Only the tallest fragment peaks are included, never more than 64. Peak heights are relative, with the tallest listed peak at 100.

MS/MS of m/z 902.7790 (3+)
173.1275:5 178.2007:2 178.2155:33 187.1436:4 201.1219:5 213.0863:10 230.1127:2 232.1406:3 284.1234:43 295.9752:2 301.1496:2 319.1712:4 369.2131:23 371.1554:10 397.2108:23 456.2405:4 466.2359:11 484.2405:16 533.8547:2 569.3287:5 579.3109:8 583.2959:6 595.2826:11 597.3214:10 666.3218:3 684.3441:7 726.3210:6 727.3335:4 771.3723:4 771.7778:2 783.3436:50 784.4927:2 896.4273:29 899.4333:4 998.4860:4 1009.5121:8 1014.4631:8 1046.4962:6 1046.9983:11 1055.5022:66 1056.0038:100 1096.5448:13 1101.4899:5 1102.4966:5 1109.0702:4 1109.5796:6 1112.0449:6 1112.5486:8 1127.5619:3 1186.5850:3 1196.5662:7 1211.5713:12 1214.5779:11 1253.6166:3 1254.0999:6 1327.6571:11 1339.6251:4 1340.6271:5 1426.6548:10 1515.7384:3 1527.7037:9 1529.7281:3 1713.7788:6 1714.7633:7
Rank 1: LSPDAIPGK[GG]WTSQDSLLGMEFSGR (confidence 99%)
Mods: a diglycine remnant of ubiquitin on K9; Molecular formula: C118H184N32O39S; Theoretical neutral mass: 2705.3119 Da; Error: +1.2 ppm; Share of listed intensity explained: 74%; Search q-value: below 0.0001; Source protein: Fatty acid synthase (FASN, P49327); Location: 1583-1606; Taxon: Homo sapiens; Measured neutral mass: 2705.315 Da; Order taken from the database: L1-S2, P3-A5, P7-K9, G23-R24
Peaks accounted for:
| m/z | ion |
|---|---|
| 232.1406 | y2 |
| 319.1712 | y3 |
| 466.2359 | y4 |
| 595.2826 | y5 |
| 726.3210 | y6 |
| 783.3436 | y7 |
| 896.4273 | y8 |
| 1009.5121 | y9 |
| 1096.5448 | y10 |
| 1211.5713 | y11 |
| 1339.6251 | y12 |
| 1426.6548 | y13 |
| 1527.7037 | y14 |
| 1713.7788 | y15 |
| 1055.5022 | y18²⁺ |
| 1112.0449 | y19²⁺ |
| 1253.6166 | y22²⁺ |
| 201.1219 | b2 |
| 484.2405 | b5 |
| 597.3214 | b6 |
| 684.3441 | b12²⁺ |
| 1046.4962 | y18-H2O²⁺ |
| 1046.9983 | y18-NH3²⁺ |
| 1196.5662 | y21-NH3²⁺ |
| 579.3109 | b6-H2O |
| 173.1275 | a2 |
| 456.2405 | a5 |
| 569.3287 | a6 |
| 213.0863 | int. PD |
| 284.1234 | int. PDA |
| 371.1554 | int. SPDA |
| 583.2959 | int. PGK[GG]W |
| 771.3723 | int. PGK[GG]WTS |
| 1056.0038 | y18²⁺ 13C |
| 1112.5486 | y19²⁺ 13C |
| 1340.6271 | y12 13C |

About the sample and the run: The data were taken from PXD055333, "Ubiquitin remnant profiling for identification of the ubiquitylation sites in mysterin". Biological source: Homo sapiens. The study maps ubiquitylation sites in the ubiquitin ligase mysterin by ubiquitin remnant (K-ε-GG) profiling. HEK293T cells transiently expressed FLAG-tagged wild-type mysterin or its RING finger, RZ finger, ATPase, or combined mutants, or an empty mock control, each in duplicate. Sample details: strain: HEK293T; material: cells; genotype: mysterin RING finger mutant (H4014N) overexpression; extract: K-ε-GG ubiquitin remnant peptide enrichment. The proteins underwent trypsin digestion. Instrument and fragmentation method: Orbitrap Fusion Lumos, HCD.